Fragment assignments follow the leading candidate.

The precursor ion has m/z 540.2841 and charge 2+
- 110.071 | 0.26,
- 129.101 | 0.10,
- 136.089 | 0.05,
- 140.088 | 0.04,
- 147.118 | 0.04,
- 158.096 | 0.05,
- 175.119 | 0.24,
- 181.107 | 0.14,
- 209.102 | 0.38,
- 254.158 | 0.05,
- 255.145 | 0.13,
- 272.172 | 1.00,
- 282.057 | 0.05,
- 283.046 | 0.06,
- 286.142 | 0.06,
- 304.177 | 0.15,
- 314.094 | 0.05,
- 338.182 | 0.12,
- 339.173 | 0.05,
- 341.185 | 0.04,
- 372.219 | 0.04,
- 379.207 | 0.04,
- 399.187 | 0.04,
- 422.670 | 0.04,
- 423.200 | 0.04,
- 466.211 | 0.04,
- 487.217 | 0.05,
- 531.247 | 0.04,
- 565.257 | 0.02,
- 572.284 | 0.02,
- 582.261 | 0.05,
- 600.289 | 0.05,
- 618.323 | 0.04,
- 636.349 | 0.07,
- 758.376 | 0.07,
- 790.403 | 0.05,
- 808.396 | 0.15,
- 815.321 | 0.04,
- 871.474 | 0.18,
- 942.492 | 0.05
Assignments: [(175.12, "y1 +R"), (272.17, "y2 +P"), (758.38, "y8"), (871.47, "y9 +L"), (942.49, "y10 +A"), (209.10, "b2 +HA"), (379.21, "b4 +LG"), (636.35, "b7 +GSL"), (808.40, "b9 +GD"), (255.15, "y2-NH3"), (304.18, "b3-H2O"), (338.18, "b8-H2O++"), (181.11, "a2"), (286.14, "LGD internal"), (110.07, "imm H")]
Rank 1: HALGGSLGDPR
Probability: 99%
Error: +1.6 ppm; Bonds covered: 7 of 10; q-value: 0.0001; Protein: Discoidin domain receptor tyrosine kinase 1 (DDR1, A0A5F9DVD1); Taxon: Oryctolagus cuniculus; Measured neutral mass: 1078.554 Da; Order not fixed by the main ion series: G5-L7, G8-D9

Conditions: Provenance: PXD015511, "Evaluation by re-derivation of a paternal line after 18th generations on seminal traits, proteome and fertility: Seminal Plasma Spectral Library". The material is from Oryctolagus cuniculus. Experimental condition: strain: paternal line R; material: seminal plasma; extract: 1D SDS-PAGE gel slices, in-gel trypsin digest. Digest: trypsin. What were the spectra measured on? TripleTOF 5600.